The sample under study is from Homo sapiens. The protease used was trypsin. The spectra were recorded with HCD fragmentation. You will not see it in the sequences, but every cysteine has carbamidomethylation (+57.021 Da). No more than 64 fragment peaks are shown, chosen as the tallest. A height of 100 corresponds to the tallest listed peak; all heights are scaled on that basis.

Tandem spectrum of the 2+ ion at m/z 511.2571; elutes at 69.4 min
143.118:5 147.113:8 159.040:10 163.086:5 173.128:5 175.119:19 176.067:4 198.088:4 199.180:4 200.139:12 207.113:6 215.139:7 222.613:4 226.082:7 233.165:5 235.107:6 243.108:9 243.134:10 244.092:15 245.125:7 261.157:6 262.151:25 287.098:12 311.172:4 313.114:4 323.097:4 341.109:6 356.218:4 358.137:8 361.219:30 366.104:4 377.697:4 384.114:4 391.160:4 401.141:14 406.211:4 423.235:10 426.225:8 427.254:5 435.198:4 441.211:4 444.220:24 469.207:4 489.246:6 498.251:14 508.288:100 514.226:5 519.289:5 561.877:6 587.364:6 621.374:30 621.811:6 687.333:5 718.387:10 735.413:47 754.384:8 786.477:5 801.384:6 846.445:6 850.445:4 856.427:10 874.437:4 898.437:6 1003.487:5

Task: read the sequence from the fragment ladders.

Converting the precursor at m/z 511.2571 (2+) to neutral mass gives 1020.500 Da.

From the C-terminus, the y series, with water plus one proton (19.018) as its origin:
y1 175.119: +156.101 = R
y2 262.151: +87.032 = S
y3 361.219: +99.068 = V
y4 508.288: +147.069 = F
y5 621.374: +113.086 = L/I
y6 735.413: +114.039 = N
Mass difference, last y ion to MH+: 286.09 = unidentified residues

b series, read from the N-terminus, beginning at a proton (1.007):
b1 159.040: +158.033 = D with the terminal +43.01
b2 287.098: +128.058 = Q
b3 401.141: +114.043 = N
b4 514.226: +113.085 = L/I

The sequence assigned to this spectrum is [+43.0058]-DQNIFVSR, and its computed mass is 1020.499 Da. Caveat: nothing in these steps tells L from I.

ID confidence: high
Ion assignments:
y1	175.119
y2	262.151
y3	361.219
y4	508.288
y5	621.374
y6	735.413
b1	159.040
b2	287.098
b3	401.141
b4	514.226
y2-17	245.125
y6-17	718.387
y7-17	846.445
y7-18(2+)	423.235
b3-17	384.114
internal-IF-28	233.165
internal-QN	243.108
internal-IF	261.157